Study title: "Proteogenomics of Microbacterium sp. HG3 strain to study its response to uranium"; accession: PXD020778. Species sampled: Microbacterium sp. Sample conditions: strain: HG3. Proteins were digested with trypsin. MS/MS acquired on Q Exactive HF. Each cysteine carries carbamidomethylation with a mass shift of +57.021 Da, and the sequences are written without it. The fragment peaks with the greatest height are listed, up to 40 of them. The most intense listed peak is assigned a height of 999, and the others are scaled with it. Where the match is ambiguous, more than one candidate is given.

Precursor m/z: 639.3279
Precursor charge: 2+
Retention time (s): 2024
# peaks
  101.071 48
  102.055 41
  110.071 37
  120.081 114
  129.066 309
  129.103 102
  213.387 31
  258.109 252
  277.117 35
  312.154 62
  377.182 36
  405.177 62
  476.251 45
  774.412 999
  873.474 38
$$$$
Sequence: GAEFVPATTAASR
ID confidence: 90%
Bond coverage: 4 of 12
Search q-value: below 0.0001
Measured neutral mass: 1276.641 Da
Assignments:
a2 101.071
immonium E 102.055
immonium F 120.081
b2 129.066
b3 258.109
internal-EF 277.117
a4 377.182
b4 405.177
y8 774.412
y9 873.474